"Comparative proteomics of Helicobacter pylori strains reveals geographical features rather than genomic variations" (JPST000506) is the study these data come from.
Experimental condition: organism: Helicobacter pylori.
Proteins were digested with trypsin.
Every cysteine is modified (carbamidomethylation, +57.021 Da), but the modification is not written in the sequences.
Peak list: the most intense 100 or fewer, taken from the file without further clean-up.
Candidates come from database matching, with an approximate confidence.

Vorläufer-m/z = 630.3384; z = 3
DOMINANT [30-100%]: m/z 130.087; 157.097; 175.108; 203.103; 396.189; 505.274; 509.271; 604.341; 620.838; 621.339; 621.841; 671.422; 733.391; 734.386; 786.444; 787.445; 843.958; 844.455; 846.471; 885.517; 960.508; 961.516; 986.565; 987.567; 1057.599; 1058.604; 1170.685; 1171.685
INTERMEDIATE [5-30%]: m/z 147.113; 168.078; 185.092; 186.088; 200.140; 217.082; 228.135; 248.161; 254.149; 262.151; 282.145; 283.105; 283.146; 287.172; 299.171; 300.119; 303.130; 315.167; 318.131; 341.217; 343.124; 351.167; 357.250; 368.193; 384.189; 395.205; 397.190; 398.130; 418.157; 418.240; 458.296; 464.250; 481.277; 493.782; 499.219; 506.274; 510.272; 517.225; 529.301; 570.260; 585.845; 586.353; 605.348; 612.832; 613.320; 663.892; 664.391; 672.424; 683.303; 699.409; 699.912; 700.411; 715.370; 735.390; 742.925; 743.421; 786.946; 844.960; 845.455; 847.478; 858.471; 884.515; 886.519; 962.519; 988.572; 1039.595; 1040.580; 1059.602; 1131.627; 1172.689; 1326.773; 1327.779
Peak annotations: {"147.113": "y1+ +K", "248.161": "y2+ +T", "458.296": "y4+ +PI", "671.422": "y6+ +GR", "786.444": "y7+ +D", "885.517": "y8+ +V", "986.565": "y9+ +T", "493.782": "y9++", "1057.599": "y10+ +A", "529.301": "y10++", "1170.685": "y11+ +L", "585.845": "y11++", "1326.773": "y13+ +GV", "663.892": "y13++", "699.409": "y14++ +A", "742.925": "y15++ +S", "843.958": "y17++ +DS", "203.103": "b2+ +TT", "318.131": "b3+ +D", "130.087": "y1-NH3+", "1039.595": "y10-H2O+", "1040.580": "y10-NH3+", "185.092": "b2-H2O+", "300.119": "b3-H2O+", "175.108": "a2+", "157.097": "int. GV", "217.082": "int. TD", "228.135": "int. AGV", "303.130": "int. SSAG", "315.167": "int. SAGV", "341.217": "int. AGVL", "664.391": "y13++ M+1", "672.424": "y6+ M+1", "699.912": "y14++ M+1", "700.411": "y14++ M+2", "743.421": "y15++ M+1", "787.445": "y7+ M+1", "844.455": "y17++ M+1", "844.960": "y17++ M+2", "845.455": "y17++ M+3", "886.519": "y8+ M+1", "987.567": "y9+ M+1", "988.572": "y9+ M+2", "1058.604": "y10+ M+1", "1059.602": "y10+ M+2", "1171.685": "y11+ M+1", "1172.689": "y11+ M+2", "1327.779": "y13+ M+1"}
Candidate peptides:
1) TTDSSAGVLATVDGRPITK (0.99)
Observed mass: 1887.993 Da; Order not fixed by the main ion series: G7-V8, G14-R15, P16-I17